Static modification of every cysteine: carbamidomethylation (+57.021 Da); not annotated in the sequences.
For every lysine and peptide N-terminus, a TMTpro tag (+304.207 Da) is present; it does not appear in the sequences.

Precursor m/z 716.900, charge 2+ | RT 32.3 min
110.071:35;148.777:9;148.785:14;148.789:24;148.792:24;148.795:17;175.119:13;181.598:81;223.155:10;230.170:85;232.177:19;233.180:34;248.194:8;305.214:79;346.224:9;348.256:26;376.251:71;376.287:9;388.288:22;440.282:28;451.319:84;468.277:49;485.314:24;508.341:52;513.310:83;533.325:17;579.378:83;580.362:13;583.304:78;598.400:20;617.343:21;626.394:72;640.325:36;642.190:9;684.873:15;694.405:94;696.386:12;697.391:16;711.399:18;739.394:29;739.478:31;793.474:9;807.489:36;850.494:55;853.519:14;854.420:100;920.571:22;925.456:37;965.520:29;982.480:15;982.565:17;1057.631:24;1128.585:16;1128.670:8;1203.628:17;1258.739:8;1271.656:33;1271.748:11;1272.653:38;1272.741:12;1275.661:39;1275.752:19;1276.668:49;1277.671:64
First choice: YDGVDAGK, probability 99%
Mods: only the fixed ones
Molecular formula: C51[13C]14H103N11[15N]4O20
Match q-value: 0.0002
Protein match: Hydroxymethylglutaryl-CoA synthase, cytoplasmic (Hmgcs1, Q8JZK9)
Observed mass: 1431.785 Da
Peak labels: 451.319 = y1; 508.341 = y2; 579.378 = y3; 694.405 = y4; 793.474 = y5; 850.494 = y6; 965.520 = y7; 468.277 = b1; 583.304 = b2; 640.325 = b3; 739.394 = b4; 854.420 = b5; 925.456 = b6; 982.480 = b7; 440.282 = a1; 711.399 = a4; 305.214 = whole tag

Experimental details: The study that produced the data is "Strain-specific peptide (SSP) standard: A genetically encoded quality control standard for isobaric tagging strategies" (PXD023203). Organism(s): Mus musculus. Conditions of this sample: material: liver; mixed channels: liver from 8 mouse strains (129S1/SvImJ, A/J, C57BL/6J, CAST/EiJ, NOD/ShiLtJ, NZO/HlLtJ, PWK/PhJ, WSB/EiJ). For digestion, trypsin was used. Setup: Orbitrap Eclipse, HCD.